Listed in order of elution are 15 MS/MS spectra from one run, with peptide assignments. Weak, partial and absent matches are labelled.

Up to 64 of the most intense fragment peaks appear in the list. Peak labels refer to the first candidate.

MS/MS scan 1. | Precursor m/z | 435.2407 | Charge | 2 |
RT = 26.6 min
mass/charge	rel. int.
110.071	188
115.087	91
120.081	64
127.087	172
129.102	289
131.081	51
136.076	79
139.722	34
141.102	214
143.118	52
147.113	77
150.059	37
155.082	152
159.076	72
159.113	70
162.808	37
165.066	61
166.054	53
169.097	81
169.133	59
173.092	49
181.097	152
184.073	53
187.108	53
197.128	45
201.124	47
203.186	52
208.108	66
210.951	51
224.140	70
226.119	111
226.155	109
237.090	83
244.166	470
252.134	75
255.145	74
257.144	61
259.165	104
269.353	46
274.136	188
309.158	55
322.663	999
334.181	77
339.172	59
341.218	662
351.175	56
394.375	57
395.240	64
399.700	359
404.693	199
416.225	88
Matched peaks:
129.102 y1-H2O
147.113 y1
155.082 b2-H2O
173.092 b2
226.155 y2-H2O
244.166 y2
252.134 internal GPP
274.136 b3
341.218 y3
Rank 1: TATTGPPPK (prob. 45%); else VSNDLPPK (prob. 10%); else something unlisted (prob. 45%)
Observed mass: 868.467 Da

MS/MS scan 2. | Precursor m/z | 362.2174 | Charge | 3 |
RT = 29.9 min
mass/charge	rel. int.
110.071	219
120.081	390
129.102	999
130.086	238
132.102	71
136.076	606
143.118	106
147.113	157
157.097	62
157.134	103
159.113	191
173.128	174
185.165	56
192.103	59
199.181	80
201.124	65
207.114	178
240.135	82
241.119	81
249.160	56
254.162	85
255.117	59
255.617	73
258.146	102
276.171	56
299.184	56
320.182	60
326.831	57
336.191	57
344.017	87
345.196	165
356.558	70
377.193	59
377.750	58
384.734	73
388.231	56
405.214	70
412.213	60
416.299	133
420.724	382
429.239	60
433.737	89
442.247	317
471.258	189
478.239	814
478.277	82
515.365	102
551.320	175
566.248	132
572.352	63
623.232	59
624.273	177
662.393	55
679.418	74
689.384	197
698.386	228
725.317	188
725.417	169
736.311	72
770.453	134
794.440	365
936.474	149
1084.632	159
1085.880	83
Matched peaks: none
Rank 1: unassigned
Observed mass: 1083.630 Da

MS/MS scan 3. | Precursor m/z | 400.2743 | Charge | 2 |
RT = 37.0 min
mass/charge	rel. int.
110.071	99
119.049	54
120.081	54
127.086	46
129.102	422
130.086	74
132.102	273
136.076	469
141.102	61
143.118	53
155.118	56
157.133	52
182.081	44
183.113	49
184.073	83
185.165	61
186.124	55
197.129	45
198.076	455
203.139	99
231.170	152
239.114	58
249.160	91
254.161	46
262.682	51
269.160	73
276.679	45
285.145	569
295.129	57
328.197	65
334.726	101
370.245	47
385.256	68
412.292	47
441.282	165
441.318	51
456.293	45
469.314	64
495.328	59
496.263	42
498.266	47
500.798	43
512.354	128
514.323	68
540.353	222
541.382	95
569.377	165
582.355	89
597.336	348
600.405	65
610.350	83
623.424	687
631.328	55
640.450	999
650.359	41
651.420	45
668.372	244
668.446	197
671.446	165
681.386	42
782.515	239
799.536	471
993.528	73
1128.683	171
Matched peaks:
132.102 y1
183.113 b2-NH3
231.170 y2
276.679 b6-NH3²⁺
334.726 b7²⁺
385.256 b4
456.293 b5
541.382 a6
569.377 b6
600.405 y6
640.450 a7
651.420 b7-NH3
668.446 b7
671.446 y7
799.536 precursor
Rank 1: KAGKALVI (prob. 50%); else KLQAKVL (prob. 30%); else KAKGLAVL (prob. 5%)
Observed mass: 798.534 Da

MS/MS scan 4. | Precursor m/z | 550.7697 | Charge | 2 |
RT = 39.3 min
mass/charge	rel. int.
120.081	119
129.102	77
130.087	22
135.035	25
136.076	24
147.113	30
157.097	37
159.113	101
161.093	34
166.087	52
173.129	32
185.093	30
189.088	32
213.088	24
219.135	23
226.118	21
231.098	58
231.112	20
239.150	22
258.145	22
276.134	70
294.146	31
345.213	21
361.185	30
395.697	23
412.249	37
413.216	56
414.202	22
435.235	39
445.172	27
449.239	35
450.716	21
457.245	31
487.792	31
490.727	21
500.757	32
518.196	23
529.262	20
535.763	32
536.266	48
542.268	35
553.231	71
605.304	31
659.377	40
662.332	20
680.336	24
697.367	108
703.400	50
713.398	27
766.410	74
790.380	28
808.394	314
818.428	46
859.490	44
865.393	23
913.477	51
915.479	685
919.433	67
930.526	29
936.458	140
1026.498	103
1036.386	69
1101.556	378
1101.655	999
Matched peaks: none
Rank 1: no peptide assigned
Observed mass: 1099.525 Da

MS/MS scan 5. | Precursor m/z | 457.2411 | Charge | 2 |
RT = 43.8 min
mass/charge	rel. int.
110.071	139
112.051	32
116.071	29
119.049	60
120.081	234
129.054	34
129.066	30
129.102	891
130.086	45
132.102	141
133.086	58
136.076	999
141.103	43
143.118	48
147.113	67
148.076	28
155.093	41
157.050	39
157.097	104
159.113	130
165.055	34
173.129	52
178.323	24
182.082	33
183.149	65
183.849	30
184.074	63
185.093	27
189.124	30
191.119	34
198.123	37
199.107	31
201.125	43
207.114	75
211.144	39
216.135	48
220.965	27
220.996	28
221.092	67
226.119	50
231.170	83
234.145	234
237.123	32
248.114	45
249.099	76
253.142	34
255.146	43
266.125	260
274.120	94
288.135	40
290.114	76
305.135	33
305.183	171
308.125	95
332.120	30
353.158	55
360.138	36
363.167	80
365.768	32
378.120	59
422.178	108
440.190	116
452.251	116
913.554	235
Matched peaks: none
Rank 1: unknown
Observed mass: 912.468 Da

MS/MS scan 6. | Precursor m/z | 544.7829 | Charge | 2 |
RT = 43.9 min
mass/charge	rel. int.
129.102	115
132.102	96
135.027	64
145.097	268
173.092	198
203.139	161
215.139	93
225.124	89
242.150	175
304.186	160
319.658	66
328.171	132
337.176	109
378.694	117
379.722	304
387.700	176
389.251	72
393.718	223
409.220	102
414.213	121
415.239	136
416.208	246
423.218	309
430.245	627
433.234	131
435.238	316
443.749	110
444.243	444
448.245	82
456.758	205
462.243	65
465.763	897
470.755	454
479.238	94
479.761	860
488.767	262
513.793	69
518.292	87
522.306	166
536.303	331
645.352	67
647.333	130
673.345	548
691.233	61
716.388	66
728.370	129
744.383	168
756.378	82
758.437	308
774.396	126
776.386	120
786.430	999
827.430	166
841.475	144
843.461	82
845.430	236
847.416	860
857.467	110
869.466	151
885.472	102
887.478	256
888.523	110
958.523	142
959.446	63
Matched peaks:
132.102 y1
225.124 b2-NH3
242.150 b2
389.251 y3
479.238 b8²⁺
518.292 y4
647.333 y5
776.386 y6
847.416 y7
Rank 1: LQAEEETRL (prob. 90%)
Precursor error: +0.3 ppm; Matched intensity: 12%; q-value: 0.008; Observed mass: 1087.551 Da

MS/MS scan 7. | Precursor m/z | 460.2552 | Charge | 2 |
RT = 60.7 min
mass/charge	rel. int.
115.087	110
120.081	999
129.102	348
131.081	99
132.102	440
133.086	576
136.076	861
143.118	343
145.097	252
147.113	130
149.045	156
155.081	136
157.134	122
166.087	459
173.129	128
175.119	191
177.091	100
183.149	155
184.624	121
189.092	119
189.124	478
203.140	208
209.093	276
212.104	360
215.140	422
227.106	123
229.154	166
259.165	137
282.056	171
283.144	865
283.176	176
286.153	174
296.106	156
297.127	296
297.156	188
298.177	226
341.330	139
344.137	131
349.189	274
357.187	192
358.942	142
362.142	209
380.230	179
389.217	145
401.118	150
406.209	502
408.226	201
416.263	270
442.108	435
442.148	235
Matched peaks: none
Rank 1: unassigned
Observed mass: 918.496 Da

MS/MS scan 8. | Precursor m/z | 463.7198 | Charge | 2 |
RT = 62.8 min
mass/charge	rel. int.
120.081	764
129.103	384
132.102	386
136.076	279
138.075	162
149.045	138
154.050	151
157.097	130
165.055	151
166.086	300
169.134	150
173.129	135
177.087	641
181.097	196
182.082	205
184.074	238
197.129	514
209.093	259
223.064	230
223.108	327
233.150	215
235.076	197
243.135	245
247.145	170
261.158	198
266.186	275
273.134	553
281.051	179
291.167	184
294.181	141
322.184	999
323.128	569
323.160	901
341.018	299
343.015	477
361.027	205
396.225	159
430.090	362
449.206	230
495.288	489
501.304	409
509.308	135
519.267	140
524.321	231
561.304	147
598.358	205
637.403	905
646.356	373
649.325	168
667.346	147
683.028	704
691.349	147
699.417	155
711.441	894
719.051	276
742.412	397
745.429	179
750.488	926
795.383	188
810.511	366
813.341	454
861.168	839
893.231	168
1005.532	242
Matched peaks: none
Rank 1: no confident match
Observed mass: 925.425 Da

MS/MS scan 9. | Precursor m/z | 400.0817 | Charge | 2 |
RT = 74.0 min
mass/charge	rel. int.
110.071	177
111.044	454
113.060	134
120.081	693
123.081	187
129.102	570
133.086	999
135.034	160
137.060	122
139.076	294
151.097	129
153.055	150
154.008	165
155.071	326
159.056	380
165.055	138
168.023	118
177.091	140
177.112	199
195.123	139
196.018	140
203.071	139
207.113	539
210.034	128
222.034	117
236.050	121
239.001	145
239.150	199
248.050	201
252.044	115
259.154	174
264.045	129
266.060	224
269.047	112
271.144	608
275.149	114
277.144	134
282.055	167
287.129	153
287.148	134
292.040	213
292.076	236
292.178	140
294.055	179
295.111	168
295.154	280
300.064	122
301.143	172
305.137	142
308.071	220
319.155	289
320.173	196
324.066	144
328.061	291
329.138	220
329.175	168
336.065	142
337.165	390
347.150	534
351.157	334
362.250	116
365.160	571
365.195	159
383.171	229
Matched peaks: none
Rank 1: no peptide assigned
Observed mass: 798.149 Da

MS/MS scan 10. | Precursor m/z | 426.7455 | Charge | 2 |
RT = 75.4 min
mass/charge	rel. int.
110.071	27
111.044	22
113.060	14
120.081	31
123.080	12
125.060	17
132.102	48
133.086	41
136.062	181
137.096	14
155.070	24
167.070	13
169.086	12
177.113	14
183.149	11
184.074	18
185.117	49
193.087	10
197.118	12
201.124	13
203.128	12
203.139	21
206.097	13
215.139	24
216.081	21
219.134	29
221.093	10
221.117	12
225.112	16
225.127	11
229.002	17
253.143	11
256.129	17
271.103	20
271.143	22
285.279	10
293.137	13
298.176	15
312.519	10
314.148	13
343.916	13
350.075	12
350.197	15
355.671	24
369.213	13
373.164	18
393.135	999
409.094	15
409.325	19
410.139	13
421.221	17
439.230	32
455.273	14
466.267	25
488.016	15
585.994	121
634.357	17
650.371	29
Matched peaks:
132.102 y1
201.124 b2
219.134 y2
298.176 b3
369.213 b4
466.267 b5
634.357 b7
Rank 1: LSPAPPASL (prob. 75%); else SPLPAPASL (prob. 5%); else something unlisted (prob. 20%)
Observed mass: 851.476 Da

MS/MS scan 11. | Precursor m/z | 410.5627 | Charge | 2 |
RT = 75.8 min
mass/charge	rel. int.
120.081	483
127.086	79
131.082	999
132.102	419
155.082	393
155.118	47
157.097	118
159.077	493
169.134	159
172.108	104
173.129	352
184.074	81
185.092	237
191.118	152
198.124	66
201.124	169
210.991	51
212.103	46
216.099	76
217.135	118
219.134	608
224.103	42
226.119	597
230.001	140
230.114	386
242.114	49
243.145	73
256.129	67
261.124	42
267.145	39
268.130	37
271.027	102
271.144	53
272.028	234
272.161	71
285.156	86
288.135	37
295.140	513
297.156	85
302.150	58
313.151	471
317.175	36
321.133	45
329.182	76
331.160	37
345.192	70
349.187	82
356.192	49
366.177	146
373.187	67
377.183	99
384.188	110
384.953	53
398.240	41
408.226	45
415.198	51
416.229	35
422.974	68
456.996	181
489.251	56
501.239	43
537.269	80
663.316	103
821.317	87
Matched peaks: none
Rank 1: unidentified
Observed mass: 819.111 Da

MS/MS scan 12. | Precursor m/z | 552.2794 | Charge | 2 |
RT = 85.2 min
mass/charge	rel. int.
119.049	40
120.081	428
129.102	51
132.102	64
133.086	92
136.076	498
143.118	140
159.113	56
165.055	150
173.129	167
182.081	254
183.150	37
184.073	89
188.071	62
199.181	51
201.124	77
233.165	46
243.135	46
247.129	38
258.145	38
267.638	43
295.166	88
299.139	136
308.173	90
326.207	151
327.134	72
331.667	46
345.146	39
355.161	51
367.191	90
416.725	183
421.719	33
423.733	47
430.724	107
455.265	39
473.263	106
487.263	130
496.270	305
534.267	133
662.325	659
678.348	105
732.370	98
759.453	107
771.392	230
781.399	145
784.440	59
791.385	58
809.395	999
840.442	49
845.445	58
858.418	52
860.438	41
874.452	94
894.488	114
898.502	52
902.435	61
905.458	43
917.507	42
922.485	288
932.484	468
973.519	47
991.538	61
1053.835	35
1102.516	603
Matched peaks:
120.081 imm(F)
136.076 imm(Y)
182.081 y1
267.638 b5²⁺
295.166 y2
308.173 b3
331.667 b6²⁺
355.161 internal PEQ
534.267 b5
662.325 b6
781.399 a7
791.385 b7-H2O
809.395 b7
894.488 a8
905.458 b8-NH3
922.485 b8
Rank 1: HGLPEQFLY (prob. 90%)
Precursor error: -0.5 ppm; Matched intensity: 44%; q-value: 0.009; Observed mass: 1102.544 Da

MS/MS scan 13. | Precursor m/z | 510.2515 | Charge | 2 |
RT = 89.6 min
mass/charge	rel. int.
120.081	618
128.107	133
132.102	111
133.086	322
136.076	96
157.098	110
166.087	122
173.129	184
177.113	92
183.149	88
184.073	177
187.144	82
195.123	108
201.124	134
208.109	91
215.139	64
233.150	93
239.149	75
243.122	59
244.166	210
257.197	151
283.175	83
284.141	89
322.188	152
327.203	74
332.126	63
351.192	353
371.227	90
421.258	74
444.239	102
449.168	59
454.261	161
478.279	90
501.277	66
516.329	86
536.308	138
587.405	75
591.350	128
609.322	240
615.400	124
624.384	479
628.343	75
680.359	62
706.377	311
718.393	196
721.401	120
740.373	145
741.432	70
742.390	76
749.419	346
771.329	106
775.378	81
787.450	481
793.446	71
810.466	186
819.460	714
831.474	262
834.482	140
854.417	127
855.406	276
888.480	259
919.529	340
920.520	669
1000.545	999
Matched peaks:
120.081 imm(F)
166.087 y1
322.188 b3
421.258 b4
478.279 b5
740.373 b7
854.417 b8
Rank 1: ALHVGFDNF (prob. 80%); else something unlisted (prob. 20%)
Observed mass: 1018.488 Da

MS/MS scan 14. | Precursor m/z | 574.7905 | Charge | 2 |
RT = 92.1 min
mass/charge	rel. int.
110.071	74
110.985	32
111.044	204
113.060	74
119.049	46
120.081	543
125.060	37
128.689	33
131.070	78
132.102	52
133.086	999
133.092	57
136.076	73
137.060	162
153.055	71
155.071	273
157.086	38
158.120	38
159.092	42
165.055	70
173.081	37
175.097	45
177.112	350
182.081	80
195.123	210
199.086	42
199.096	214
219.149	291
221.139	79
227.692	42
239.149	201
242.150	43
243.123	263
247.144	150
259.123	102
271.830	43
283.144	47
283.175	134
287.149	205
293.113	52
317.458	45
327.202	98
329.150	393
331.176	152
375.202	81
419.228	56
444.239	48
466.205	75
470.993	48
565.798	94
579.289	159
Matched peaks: none
Rank 1: unknown
Observed mass: 1147.566 Da

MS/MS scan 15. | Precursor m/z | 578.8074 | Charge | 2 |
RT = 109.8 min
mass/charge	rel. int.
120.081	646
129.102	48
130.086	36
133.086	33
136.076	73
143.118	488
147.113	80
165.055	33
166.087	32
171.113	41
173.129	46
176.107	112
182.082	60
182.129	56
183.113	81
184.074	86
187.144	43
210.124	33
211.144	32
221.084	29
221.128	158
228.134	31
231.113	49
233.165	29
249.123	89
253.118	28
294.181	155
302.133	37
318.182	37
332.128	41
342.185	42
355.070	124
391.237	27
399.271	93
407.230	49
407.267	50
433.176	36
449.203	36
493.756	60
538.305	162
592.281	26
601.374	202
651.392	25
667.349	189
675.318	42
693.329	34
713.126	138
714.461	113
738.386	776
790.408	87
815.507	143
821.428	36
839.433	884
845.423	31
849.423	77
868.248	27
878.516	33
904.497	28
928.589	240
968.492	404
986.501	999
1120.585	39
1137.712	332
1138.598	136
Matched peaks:
120.081 imm(F)
129.102 y1-H2O
130.086 y1-NH3
143.118 a2
147.113 y1
171.113 b2
221.128 internal FT-CO
231.113 internal FT-H2O
249.123 internal FT
294.181 y2
302.133 internal TAE
318.182 b3
332.128 internal AEM
407.267 y3
433.176 internal TAEM
449.203 internal FTAE
493.756 y8²⁺
538.305 y4
667.349 y5
738.386 y6
821.428 y7-H2O
839.433 y7
845.423 b8-H2O
968.492 y8-H2O
986.501 y8
Rank 1: GIFTAEMIFK (prob. 99%)
Precursor error: +0.4 ppm; Matched intensity: 66%; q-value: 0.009; Observed mass: 1155.600 Da

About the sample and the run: Taxonomy: Homo sapiens. Recorded for this sample: material: primary tumor tissue (colon); clinical group: gastrointestinal stromal tumor; extract: HLA class I peptides (W6/32 immunoprecipitation). The workflow contained no protease digestion step. MS used: Orbitrap Ascend.